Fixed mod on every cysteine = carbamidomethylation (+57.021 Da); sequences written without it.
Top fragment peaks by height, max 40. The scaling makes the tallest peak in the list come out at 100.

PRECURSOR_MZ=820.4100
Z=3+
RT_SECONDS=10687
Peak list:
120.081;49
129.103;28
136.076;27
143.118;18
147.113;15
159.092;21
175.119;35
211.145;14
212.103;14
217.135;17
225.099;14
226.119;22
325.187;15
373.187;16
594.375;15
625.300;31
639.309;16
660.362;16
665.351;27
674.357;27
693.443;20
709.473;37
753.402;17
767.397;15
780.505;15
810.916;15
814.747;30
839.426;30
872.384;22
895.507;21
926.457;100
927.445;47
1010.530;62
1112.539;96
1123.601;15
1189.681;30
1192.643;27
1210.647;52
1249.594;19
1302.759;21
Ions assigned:
ion	m/z
F immonium	120.081
W immonium	159.092
y1	175.119
int. LP	211.145
int. SH	225.099
b5	594.375
y9^2+	625.300
y4	639.309
b12-18^2+	665.351
b12^2+	674.357
b6	693.443
b13^2+	767.397
b14^2+	810.916
precursor-17^3+	814.747
y6	839.426
b8	895.507
y7	926.457
b9	1010.530
y8	1112.539
b11-18	1192.643
b11	1210.647
y9	1249.594
Suggested sequence: NRLPIVSDDLSHWSSIFMWR
Assignment confidence: 99%
Mods: none
Precursor mass error: -5.4 ppm
Share of listed intensity explained: 65%
Bond coverage: 10 of 19
From protein: Transformation/transcription domain-associated protein (TRRAP, Q9Y4A5)
Measured neutral mass: 2458.208 Da

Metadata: Sample from Homo sapiens. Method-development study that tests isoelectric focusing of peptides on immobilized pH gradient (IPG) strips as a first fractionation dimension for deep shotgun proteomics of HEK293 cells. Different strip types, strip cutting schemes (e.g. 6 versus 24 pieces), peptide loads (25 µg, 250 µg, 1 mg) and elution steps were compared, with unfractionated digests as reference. Recorded for this sample: run type: fraction series; strain: HEK293; material: cells; dose: 250 µg peptide; fraction: 05. Proteolytic enzyme: trypsin. Fragmentation by HCD.